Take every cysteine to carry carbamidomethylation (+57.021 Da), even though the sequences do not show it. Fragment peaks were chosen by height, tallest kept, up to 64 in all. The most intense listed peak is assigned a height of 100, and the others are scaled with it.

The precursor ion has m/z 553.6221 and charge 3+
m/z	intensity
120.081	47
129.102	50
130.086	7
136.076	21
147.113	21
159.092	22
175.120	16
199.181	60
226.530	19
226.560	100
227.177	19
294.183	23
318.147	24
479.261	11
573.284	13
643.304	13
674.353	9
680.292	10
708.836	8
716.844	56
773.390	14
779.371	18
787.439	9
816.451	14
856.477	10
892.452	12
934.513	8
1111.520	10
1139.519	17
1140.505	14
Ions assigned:
- 147.11: y1 +K
- 294.18: y2 +F
- 479.26: y4 +GQ
- 643.30: y11^2
- 716.84: y12^2 +F
- 773.39: y13^2 +I
- 227.18: b2 +II
- 129.10: y1-H2O
- 130.09: y1-NH3
- 199.18: a2
- 120.08: immonium F
- 136.08: immonium Y
Shortlist: {"IIFYRDGVSEGQFK": "very likely"}
Molecular formula: C77H115N19O22
Error: -1.2 ppm
Matched intensity: 51%
Bond coverage: 6 of 13
Protein: Argonaute-like protein (FOMPIDRAFT_1058570, S8FRA0)
Measured neutral mass: 1657.844 Da

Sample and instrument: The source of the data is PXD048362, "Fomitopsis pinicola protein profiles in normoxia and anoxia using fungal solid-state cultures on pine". The sample under study is from Fomitopsis pinicola. The sample was digested using trypsin. The instrument in this experiment was Orbitrap Exploris 480.